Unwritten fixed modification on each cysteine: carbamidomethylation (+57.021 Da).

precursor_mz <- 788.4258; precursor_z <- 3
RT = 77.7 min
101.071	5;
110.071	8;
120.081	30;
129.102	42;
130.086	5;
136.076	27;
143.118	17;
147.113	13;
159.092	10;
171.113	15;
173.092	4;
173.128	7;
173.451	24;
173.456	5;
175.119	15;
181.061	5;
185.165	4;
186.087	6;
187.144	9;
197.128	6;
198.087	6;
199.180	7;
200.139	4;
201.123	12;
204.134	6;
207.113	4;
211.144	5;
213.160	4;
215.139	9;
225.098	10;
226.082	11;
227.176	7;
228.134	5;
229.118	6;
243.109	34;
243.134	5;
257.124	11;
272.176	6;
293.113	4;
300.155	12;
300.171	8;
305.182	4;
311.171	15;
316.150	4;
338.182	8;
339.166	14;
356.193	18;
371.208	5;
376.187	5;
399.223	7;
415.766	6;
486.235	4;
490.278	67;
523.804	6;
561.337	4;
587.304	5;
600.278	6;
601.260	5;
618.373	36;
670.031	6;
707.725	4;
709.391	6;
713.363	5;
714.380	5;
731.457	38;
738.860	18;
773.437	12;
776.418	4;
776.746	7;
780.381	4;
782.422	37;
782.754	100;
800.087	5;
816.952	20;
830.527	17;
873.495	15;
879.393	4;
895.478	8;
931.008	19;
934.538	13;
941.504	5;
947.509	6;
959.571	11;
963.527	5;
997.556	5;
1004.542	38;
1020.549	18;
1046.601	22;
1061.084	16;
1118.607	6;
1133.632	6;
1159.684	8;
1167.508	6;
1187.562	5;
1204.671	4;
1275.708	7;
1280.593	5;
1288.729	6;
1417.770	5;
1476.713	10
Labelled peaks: y1 +R 175.119; y4 +PAF 490.278; y5 +K 618.373; y6 +I 731.457; y7 +V 830.527; y7++ 415.766; y8 +E 959.571; y9 +S 1046.601; y9++ 523.804; y10 +L 1159.684; y11 +E 1288.729; y12 +E 1417.770; y12++ 709.391; y13++ +K 773.437; y14++ +S 816.952; y15++ +L 873.495; y16++ +D 931.008; y17++ +F 1004.542; y17+++ 670.031; y18++ +I 1061.084; y18+++ 707.725; b2 +QN 243.109; b3 +I 356.193; b2-H2O 225.098; b2-NH3 226.082; b3-H2O 338.182; b3-NH3 339.166; b4-NH3 486.235; b5-H2O 600.278; b5-NH3 601.260; b6-H2O 713.363; b10-NH3 1187.562; a1 101.071; parent-H2O+++ 782.422; parent-NH3+++ 782.754; int LS-CO 173.128; int VI-CO 185.165; int NI-CO 200.139; int LS 201.123; int VI 213.160; int EL-CO 215.139; int NI 228.134; int DL 229.118; int EL 243.134; int DLS 316.150; int IFD 376.187; immonium F 120.081
Putative IDs:
#1 QNIFDLSKEELSEVIKPAFR - 0.99
Modified residues: none | Formula: C107H171N27O33 | Calculated mass: 2362.2533 Da | Precursor error: +1.0 ppm | Share of listed intensity explained: 61% | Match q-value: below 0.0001 | Organism: Sulfurospirillum multivorans | Residues whose order the peaks leave open: Q1-N2, P17-F19

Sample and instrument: The study's record names Sulfurospirillum multivorans and Sulfurospirillum cavolei NBRC 109482. Sample conditions: material: cells; extract: crude extract, short SDS gel cleanup. The digestion used trypsin. Precursors were fragmented using HCD; instrument: Orbitrap Fusion.